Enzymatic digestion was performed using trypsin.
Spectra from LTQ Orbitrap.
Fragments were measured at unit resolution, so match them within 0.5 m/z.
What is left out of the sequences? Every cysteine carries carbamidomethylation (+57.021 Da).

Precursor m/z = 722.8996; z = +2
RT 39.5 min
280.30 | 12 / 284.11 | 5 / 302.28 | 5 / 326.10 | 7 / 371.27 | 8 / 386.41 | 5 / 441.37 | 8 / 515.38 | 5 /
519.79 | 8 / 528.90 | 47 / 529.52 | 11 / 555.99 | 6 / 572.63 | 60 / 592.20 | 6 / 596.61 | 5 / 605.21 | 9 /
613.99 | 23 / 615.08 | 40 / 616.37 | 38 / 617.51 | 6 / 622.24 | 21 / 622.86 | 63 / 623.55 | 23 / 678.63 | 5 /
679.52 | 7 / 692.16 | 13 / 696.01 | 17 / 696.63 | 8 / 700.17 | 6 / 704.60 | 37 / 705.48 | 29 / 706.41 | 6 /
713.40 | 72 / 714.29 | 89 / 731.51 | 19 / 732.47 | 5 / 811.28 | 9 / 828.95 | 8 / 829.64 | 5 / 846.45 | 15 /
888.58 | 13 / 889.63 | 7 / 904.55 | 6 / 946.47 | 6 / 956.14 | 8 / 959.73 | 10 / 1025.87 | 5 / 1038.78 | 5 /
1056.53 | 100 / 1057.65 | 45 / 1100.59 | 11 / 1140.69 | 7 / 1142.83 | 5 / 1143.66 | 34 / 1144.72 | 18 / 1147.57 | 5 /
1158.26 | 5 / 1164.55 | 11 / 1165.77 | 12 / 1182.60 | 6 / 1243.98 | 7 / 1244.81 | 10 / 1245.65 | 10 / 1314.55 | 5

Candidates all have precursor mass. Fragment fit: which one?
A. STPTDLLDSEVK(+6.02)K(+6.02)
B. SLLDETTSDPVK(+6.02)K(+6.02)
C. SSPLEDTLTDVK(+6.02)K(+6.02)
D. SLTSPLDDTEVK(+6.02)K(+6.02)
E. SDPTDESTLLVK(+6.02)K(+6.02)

D fits best. Matched b and y ions per candidate: 6 for A, 5 for B, 3 for C, 17 for D and 7 for E.

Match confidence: 99%
Peak labels: y9 1056.53 | y11++ 622.86 | y10++ 572.63 | y9++ 528.90 | y9 M+1 1057.65 | y5 616.37 | y10 1143.66 | y11-H2O++ 613.99 | y6 731.51 | y10 M+1 1144.72 | y7 846.45 | y11 1244.81 | y11 M+1 1245.65 | b8-H2O 811.28 | y9-H2O++ 519.79 | b4-H2O 371.27 | y12++ 679.52 | y5 M+1 617.51 | y3 386.41 | b3 302.28 | y6 M+1 732.47 | y4 515.38 | b3-H2O 284.11